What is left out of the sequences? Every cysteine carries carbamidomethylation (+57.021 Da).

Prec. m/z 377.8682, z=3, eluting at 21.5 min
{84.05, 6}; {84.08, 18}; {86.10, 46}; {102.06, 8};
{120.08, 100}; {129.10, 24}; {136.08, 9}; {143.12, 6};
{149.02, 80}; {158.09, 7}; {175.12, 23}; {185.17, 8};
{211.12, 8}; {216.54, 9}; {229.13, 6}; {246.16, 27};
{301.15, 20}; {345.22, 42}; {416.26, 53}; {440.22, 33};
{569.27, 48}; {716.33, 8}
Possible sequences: {"ARPDEFAVAR": "secure, 99%"}
Elemental formula: C49H78N16O15
Calculated mass: 1130.5833 Da
Ion assignments:
m/z 84.05: immonium E-H2O
m/z 102.06: immonium E
m/z 120.08: immonium F
m/z 158.09: y1-NH3
m/z 175.12: y1
m/z 211.12: b2-NH3
m/z 229.13: y2-NH3
m/z 246.16: y2
m/z 345.22: y3
m/z 416.26: y4
m/z 440.22: b4
m/z 569.27: b5
m/z 716.33: b6

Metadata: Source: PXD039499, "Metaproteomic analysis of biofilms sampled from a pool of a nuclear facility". The sample: organism: biofilm bacterial community (Sphingomonas, Caulobacter, Acidovorax); material: biofilm scraped from pool wall; setting: storage pool for radioactive materials in a nuclear facility. Proteins were digested with trypsin. Instrument: Q Exactive HF.